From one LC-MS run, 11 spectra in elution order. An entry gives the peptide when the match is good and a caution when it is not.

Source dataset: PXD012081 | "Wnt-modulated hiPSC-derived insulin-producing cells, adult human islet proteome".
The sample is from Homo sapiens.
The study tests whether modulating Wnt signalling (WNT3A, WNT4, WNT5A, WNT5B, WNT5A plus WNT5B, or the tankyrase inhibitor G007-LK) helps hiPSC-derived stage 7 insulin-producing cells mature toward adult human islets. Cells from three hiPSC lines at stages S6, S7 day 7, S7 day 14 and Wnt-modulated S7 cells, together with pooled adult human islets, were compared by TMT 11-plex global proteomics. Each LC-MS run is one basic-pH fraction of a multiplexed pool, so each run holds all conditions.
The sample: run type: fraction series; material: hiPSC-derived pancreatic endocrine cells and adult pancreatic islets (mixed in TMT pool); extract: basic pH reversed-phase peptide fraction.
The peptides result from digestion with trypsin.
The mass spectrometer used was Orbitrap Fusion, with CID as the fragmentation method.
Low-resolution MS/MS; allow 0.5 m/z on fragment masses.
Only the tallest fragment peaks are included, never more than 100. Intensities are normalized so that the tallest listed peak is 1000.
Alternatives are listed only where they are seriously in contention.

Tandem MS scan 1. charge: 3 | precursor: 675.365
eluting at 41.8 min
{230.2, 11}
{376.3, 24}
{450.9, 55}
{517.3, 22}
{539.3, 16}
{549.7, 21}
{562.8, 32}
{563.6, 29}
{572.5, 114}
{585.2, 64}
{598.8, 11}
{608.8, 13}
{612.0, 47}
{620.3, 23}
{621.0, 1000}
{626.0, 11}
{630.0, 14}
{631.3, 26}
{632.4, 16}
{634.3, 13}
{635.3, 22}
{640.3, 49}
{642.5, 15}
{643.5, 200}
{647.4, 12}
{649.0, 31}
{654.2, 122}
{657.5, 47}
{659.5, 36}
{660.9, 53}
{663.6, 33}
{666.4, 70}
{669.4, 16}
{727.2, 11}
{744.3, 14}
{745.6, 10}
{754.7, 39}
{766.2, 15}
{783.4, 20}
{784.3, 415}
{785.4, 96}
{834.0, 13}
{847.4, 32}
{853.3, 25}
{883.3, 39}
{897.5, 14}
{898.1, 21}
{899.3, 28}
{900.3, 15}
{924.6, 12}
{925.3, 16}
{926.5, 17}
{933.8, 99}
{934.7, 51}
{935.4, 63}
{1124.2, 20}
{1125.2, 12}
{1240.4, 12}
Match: (tmt)-TGENLRPQN(deam)GSTYK(tmt) [95%]
Explained intensity: 51%
Bond coverage: 8 of 13
Precursor neutral mass: 2023.073 Da
Labelled peaks: 376.3: y1 | 517.3: b3 | 562.8: y8 2+ | 621.0: b9 2+ | 631.3: b4 | 640.3: y3 | 784.3: y5 | 785.4: y5 isotope | 847.4: y13 2+ | 899.3: y6

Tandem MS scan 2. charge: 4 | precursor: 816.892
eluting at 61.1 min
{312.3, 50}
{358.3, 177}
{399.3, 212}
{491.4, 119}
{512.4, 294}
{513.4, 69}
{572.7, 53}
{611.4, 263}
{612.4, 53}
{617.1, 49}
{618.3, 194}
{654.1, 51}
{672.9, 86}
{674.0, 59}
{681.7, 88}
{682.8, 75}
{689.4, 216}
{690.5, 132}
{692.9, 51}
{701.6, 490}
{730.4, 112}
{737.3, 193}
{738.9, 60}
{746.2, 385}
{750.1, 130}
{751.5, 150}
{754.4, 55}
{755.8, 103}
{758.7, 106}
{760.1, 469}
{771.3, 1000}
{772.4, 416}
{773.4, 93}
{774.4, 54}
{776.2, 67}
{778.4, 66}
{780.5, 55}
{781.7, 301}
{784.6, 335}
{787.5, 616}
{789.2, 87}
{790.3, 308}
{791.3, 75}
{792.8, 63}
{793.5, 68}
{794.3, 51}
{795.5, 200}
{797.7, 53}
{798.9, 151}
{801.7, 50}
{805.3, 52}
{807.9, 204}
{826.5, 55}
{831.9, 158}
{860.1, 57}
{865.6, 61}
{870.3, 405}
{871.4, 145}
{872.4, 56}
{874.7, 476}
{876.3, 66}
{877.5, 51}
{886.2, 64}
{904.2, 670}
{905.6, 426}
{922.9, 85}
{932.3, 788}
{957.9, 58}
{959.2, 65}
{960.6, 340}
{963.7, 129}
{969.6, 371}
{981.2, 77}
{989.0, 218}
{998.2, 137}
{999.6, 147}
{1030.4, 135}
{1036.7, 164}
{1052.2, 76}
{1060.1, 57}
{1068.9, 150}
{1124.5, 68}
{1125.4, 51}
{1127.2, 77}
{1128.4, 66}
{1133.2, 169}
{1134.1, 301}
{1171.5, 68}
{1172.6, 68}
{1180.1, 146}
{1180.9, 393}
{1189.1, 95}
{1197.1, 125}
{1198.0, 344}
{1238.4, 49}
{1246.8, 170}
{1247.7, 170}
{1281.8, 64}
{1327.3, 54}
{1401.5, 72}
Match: (tmt)-QPYATNPC(cam)K(tmt)DNN(deam)GGC(cam)EQVC(cam)VLSHR at M+1 [80%]; (tmt)-QPYATN(deam)PC(cam)K(tmt)DNNGGC(cam)EQVC(cam)VLSHR at M+1 [5%]
Precursor neutral mass: 3263.539 Da (M+1 peak)
Labelled peaks (first sequence): 312.3: y2 | 358.3: b1 | 399.3: y3 | 512.4: y4 | 513.4: y4 isotope | 611.4: y5 | 612.4: y5 isotope | 618.3: b3 | 672.9: y11 2+ | 689.4: b4 | 701.6: y12 2+ | 754.4: y6-NH3 | 758.7: y13 2+ | 760.1: b9 2+ | 771.3: y6 | 772.4: y6 isotope | 787.5: y18 3+ | 790.3: b5 | 791.3: b5 isotope | 870.3: y7 | 871.4: y7 isotope | 874.7: b11 2+ | 904.2: b6 | 922.9: b12-H2O 2+ | 932.3: b12 2+ | 960.6: b13 2+ | 969.6: y23 3+ | 989.0: b14 2+ | 1052.2: y16 2+ | 1068.9: b15 2+ | 1180.9: y18 2+ | 1198.0: b17 2+ | 1327.3: b19 2+ | 1401.5: y12

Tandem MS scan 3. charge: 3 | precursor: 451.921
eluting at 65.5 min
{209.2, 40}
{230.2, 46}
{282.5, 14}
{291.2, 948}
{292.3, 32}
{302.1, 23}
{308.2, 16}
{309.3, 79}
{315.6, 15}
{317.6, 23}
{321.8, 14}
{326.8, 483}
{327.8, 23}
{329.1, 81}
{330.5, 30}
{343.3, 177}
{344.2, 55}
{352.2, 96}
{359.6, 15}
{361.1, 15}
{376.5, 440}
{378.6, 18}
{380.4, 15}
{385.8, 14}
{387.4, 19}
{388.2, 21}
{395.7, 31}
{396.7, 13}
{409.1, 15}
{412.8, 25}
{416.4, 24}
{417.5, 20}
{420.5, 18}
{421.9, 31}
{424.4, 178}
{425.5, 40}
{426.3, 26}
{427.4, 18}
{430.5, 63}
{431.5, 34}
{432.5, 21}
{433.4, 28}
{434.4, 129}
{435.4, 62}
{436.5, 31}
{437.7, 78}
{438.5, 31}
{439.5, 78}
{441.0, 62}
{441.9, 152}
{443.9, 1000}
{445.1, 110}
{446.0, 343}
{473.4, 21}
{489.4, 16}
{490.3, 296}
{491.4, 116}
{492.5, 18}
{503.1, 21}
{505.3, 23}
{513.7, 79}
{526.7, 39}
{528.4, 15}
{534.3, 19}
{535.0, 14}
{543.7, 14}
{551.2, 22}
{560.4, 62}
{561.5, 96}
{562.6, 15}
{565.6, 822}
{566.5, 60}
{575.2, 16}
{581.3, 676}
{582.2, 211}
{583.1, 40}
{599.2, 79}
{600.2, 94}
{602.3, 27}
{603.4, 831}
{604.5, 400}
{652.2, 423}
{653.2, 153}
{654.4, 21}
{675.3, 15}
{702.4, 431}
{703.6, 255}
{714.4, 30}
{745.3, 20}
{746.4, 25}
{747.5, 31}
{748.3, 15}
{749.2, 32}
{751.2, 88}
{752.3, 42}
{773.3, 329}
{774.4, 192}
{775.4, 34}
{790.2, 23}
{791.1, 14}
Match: (tmt)-FLIVAHDD(-h2o)GR [70%]; (tmt)-FLIVAHD(-h2o)DGR [15%]
Precursor neutral mass: 1352.741 Da
Labelled peaks (first sequence): 291.2: y5 2+ | 326.8: y6 2+ | 329.1: y3 | 376.5: y7 2+ | 443.9: y4 | 445.1: y4 isotope | 446.0: prec-H2O 3+ | 490.3: b2 | 491.4: b2 isotope | 581.3: y5 | 582.2: y5 isotope | 603.4: b3 | 604.5: b3 isotope | 652.2: y6 | 653.2: y6 isotope | 702.4: b4 | 703.6: b4 isotope | 751.2: y7 | 752.3: y7 isotope | 773.3: b5 | 774.4: b5 isotope

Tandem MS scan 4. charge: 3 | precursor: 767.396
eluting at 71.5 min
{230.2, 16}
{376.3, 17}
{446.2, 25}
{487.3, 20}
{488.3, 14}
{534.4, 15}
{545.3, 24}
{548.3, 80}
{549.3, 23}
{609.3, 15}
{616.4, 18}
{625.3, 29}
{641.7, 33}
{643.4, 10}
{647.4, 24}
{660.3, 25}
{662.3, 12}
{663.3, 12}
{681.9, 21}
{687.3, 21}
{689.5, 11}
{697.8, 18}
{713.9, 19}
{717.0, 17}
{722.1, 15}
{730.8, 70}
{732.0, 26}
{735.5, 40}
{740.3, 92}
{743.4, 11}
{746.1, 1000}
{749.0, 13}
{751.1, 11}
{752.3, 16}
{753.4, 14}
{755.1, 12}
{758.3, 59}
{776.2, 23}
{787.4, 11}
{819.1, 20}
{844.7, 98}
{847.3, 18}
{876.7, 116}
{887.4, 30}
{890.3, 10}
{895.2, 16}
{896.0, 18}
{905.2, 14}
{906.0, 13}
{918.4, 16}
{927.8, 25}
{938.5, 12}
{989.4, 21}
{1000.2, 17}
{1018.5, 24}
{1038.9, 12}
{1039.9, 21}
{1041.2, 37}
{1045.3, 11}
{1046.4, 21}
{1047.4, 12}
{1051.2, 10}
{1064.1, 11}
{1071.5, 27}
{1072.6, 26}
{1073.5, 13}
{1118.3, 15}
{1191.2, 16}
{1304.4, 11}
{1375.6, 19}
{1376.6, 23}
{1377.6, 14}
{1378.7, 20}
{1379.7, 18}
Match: (tmt)-TDK(tmt)TM(ox)TELEIDMNQR at M+1 [99%]
Explained intensity: 18%
Bond coverage: 4 of 14
Precursor neutral mass: 2299.166 Da (M+1 peak)
Labelled peaks: 446.2: b2 | 548.3: y4 | 549.3: y4 isotope | 740.3: y12-H2O 2+ or y12-NH3 2+ | 758.3: y6-H2O | 776.2: y6 | 876.7: b11 2+ | 927.8: y13 2+ | 1018.5: y8 | 1378.7: y11-NH3 | 1379.7: y11-NH3 isotope

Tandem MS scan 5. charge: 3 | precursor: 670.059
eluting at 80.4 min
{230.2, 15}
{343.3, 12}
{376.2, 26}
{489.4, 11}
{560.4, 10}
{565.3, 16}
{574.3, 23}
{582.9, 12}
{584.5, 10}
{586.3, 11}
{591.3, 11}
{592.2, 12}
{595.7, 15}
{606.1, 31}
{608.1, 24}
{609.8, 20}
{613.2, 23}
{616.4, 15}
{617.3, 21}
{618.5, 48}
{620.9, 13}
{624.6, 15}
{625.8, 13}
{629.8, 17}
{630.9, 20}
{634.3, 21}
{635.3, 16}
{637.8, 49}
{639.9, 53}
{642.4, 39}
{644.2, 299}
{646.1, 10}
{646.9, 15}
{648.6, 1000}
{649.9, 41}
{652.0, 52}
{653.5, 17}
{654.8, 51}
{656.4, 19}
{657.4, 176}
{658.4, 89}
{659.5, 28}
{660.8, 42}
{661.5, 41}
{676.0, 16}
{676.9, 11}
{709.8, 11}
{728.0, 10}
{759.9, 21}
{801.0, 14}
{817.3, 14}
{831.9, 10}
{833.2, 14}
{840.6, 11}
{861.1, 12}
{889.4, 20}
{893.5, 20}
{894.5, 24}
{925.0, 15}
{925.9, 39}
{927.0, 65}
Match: (tmt)-IM(ox)VC(cam)EK(tmt)DPALK(tmt) at M+1 [90%]
Explained intensity: 12%
Bond coverage: 3 of 10
Precursor neutral mass: 2007.155 Da (M+1 peak)
Labelled peaks: 376.2: y1 | 618.5: b6 2+ | 657.4: y4 | 658.4: y4 isotope

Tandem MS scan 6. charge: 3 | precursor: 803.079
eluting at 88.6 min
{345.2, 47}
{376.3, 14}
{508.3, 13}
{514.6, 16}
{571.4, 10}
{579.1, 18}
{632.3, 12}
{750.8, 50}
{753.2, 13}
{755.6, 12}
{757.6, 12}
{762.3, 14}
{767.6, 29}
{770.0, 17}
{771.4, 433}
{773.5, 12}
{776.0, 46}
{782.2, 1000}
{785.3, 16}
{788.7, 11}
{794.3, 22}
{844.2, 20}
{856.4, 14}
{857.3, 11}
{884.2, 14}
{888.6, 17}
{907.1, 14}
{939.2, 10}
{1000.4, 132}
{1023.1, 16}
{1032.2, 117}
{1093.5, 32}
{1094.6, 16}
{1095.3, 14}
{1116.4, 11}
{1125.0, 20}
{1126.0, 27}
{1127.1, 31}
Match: (tmt)-N(deam)SVTPDMM(ox)EEMYK(tmt)K(tmt) [45%]; (tmt)-N(deam)SVTPDM(ox)MEEMYK(tmt)K(tmt) [40%]; (tmt)-N(deam)SVTPDMMEEM(ox)YK(tmt)K(tmt) [10%]
Precursor neutral mass: 2406.215 Da
Labelled peaks (first sequence): 345.2: b1 | 782.2: y8 2+ | 844.2: b6 | 1032.2: y13 2+

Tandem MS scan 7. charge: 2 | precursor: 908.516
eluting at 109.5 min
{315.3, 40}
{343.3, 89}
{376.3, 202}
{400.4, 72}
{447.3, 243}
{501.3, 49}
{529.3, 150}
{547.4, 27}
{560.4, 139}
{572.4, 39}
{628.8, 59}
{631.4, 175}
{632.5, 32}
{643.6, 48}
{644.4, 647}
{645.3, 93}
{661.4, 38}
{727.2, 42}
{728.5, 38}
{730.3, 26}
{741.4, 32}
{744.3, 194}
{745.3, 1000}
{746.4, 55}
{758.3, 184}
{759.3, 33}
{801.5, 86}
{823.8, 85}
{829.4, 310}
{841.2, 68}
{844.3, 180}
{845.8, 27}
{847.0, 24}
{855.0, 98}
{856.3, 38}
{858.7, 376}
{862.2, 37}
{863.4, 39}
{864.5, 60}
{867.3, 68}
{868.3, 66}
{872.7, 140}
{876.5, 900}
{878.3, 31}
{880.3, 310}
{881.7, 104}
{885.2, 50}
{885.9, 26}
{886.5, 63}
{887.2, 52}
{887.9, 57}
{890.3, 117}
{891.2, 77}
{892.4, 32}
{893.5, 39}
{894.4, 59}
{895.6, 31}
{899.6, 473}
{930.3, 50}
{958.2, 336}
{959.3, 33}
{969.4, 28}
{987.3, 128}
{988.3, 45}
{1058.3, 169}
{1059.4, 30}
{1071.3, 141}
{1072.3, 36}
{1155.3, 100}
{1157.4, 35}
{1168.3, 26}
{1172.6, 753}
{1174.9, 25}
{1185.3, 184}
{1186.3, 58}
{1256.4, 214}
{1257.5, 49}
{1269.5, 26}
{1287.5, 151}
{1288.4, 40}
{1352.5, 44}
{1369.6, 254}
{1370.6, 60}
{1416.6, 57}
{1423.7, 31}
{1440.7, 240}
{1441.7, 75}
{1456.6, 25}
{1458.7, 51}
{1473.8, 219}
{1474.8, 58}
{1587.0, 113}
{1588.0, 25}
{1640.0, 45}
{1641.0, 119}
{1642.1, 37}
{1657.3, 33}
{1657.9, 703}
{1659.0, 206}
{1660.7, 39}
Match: (tmt)-LGEN(deam)NAELNALAK(tmt) [95%]
Explained intensity: 61%
Bond coverage: 12 of 12
Precursor neutral mass: 1815.017 Da
Labelled peaks: 315.3: a1 | 343.3: b1 | 376.3: y1 | 400.4: b2 | 447.3: y2 | 501.3: a3 | 529.3: b3 | 560.4: y3 | 631.4: y4 | 632.5: y4 isotope | 644.4: b4 | 645.3: b4 isotope | 730.3: a5 | 741.4: b5-NH3 | 745.3: y5 | 746.4: y5 isotope | 758.3: b5 | 759.3: b5 isotope | 801.5: a6 | 829.4: b6 | 858.7: y6 | 899.6: prec-H2O 2+ | 958.2: b7 | 959.3: b7 isotope | 987.3: y7 | 988.3: y7 isotope | 1058.3: y8 | 1059.4: y8 isotope | 1071.3: b8 | 1072.3: b8 isotope | 1172.6: y9 | 1185.3: b9 | 1186.3: b9 isotope | 1256.4: b10 | 1257.5: b10 isotope | 1269.5: y10-H2O | 1287.5: y10 | 1288.4: y10 isotope | 1369.6: b11 | 1370.6: b11 isotope | 1416.6: y11 | 1423.7: b12-NH3 | 1440.7: b12 | 1441.7: b12 isotope | 1456.6: y12-NH3 | 1473.8: y12 | 1474.8: y12 isotope

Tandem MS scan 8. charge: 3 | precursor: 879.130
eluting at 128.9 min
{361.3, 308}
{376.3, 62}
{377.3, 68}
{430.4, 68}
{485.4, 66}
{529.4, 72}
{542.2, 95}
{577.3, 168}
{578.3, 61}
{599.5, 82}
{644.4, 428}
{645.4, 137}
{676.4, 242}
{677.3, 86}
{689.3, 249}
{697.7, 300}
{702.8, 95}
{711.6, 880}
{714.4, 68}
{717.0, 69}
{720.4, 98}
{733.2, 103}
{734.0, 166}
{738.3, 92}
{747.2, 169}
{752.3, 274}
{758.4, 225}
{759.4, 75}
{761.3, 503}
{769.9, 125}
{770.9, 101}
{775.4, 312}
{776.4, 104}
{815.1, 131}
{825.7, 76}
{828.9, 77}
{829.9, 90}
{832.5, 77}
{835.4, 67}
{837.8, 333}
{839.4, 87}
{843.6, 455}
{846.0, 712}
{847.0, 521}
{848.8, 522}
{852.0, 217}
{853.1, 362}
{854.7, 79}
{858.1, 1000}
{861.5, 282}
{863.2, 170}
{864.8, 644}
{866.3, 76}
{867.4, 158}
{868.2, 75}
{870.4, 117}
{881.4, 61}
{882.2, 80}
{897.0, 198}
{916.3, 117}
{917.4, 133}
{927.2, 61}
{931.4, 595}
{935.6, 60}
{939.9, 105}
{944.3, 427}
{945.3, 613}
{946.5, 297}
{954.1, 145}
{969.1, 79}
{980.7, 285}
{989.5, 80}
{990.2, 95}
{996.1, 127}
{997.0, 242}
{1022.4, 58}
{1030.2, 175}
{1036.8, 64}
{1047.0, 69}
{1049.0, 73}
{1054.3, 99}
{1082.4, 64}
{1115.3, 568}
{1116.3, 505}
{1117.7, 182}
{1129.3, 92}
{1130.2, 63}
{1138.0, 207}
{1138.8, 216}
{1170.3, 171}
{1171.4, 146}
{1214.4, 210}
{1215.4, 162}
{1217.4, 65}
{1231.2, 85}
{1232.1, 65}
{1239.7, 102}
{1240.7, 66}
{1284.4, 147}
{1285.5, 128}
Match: (tmt)-SIVDNWPENHVK(ac)AVVVTDGER [90%]
Explained intensity: 46%
Bond coverage: 16 of 20
Precursor neutral mass: 2634.368 Da
Labelled peaks: 361.3: y3 | 430.4: b2 | 529.4: b3 | 577.3: y5 | 578.3: y5 isotope | 644.4: b4 | 645.4: b4 isotope | 676.4: y6 or y12 2+ | 711.6: b10 2+ | 733.2: y13 2+ | 758.4: b5 | 759.4: b5 isotope | 761.3: b11 2+ | 775.4: y7 | 776.4: y7 isotope | 846.0: b12 2+ | 881.4: b13 2+ | 931.4: b14 2+ | 939.9: y16 2+ | 944.3: b6 | 945.3: y9 | 980.7: b15 2+ | 1030.2: b16 2+ | 1054.3: y18 2+ | 1115.3: y10 | 1116.3: y10 isotope | 1138.0: b18 2+ | 1170.3: b8 | 1171.4: b8 isotope | 1214.4: y11 | 1215.4: y11 isotope | 1231.2: b20 2+ | 1284.4: b9 | 1285.5: b9 isotope

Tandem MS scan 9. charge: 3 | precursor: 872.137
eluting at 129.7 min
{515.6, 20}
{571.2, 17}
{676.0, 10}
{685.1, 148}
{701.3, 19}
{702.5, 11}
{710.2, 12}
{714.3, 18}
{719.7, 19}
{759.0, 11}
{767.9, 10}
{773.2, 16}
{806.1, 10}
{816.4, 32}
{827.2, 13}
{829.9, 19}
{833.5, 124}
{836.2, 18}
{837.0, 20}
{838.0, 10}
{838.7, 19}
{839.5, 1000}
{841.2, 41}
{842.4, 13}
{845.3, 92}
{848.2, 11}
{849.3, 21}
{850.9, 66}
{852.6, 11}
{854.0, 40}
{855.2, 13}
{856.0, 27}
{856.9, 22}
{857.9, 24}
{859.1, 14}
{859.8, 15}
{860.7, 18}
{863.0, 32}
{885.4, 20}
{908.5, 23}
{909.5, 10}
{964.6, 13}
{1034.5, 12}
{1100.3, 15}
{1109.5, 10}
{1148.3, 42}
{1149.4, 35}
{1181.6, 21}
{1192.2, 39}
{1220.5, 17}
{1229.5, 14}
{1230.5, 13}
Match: (tmt)-SPSLSPSPPS(ph)PLEK(tmt)TPLGER [30%]
Precursor neutral mass: 2613.389 Da
Labelled peaks: 685.1: y10 2+ | 816.4: y13-H3PO4 2+ | 839.5: prec-H3PO4 3+ | 885.4: b7 | 908.5: y15-H3PO4 2+

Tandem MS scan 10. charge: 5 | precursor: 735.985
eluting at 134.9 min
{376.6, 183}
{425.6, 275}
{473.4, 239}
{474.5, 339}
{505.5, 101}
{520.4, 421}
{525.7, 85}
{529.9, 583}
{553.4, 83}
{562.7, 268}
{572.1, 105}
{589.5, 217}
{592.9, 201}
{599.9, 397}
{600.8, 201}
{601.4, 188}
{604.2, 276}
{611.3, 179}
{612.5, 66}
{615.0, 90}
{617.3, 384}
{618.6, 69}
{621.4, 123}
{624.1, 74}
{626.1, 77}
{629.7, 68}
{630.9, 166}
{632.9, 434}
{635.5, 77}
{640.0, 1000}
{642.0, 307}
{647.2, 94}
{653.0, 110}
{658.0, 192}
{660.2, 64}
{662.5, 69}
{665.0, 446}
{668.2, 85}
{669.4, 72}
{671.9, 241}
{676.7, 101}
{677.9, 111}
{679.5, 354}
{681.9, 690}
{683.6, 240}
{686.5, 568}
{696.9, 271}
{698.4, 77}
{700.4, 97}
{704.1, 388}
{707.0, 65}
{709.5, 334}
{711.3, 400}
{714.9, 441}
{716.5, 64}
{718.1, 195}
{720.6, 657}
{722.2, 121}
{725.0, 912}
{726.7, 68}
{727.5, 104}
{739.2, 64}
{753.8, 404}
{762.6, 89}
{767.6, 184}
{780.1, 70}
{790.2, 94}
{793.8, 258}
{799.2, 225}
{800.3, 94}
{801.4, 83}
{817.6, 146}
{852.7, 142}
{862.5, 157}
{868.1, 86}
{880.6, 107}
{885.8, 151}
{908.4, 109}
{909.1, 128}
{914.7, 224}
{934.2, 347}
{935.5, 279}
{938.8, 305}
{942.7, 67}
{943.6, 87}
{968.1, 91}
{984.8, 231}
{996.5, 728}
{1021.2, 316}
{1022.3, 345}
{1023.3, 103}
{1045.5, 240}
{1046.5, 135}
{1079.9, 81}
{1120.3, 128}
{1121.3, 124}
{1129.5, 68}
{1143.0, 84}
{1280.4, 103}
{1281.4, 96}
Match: (tmt)-FK(tmt)DSIQTLGHVDSSGQVHC(cam)VSPLLYESGR at M+1 [90%]; (tmt)-FK(tmt)DSIQTLGHVDSSGQ(deam)VHC(cam)VSPLLYESGR [10%]
Explained intensity: 22%
Bond coverage: 9 of 28
Precursor neutral mass: 3674.889 Da (M+1 peak)
Labelled peaks (first sequence): 589.5: b6 2+ | 611.3: y5 | 612.5: y5 isotope | 626.1: y17 3+ | 640.0: b7 2+ | 709.5: y12 2+ | 716.5: b2-H2O | 720.6: b16 3+ | 725.0: b9 2+ | 753.8: b17 3+ | 934.2: y8 | 938.8: y17 2+ | 1045.5: y19 2+ | 1129.5: b17 2+

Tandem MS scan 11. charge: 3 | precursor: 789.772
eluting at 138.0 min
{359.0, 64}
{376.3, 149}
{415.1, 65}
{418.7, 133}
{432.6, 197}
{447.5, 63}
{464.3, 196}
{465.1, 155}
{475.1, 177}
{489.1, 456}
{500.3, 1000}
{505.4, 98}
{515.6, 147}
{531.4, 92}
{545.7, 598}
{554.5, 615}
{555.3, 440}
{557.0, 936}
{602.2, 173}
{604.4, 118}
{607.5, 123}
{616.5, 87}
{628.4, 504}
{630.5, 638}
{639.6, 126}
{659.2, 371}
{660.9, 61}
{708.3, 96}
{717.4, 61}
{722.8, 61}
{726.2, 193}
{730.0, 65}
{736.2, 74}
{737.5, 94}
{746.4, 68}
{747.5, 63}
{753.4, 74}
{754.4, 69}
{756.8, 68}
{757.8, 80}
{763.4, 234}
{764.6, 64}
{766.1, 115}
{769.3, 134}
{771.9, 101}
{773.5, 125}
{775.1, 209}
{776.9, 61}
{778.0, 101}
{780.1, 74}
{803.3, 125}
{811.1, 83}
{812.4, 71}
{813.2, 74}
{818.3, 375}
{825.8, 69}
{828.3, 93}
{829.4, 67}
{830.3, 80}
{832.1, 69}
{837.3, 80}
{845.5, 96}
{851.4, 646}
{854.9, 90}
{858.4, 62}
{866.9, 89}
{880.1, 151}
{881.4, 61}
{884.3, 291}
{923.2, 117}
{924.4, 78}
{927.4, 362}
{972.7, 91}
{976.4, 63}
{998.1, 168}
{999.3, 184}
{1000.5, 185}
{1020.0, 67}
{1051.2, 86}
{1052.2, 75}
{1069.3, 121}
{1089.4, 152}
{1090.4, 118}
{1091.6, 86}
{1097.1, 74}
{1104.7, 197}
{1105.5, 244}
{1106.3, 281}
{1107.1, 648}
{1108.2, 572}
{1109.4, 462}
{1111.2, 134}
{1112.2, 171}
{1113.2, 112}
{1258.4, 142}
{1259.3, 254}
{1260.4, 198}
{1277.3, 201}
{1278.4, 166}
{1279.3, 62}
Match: (tmt)-EK(tmt)FILPEGASQGMTPFR at M+1 [95%]
Explained intensity: 9%
Bond coverage: 5 of 16
Precursor neutral mass: 2366.294 Da (M+1 peak)
Labelled peaks: 489.1: b4 2+ | 545.7: b5 2+ | 639.6: y12 2+ | 708.3: y6 | 766.1: b10 2+ | 825.8: y15 2+ | 830.3: b11 2+ | 845.5: b3-H2O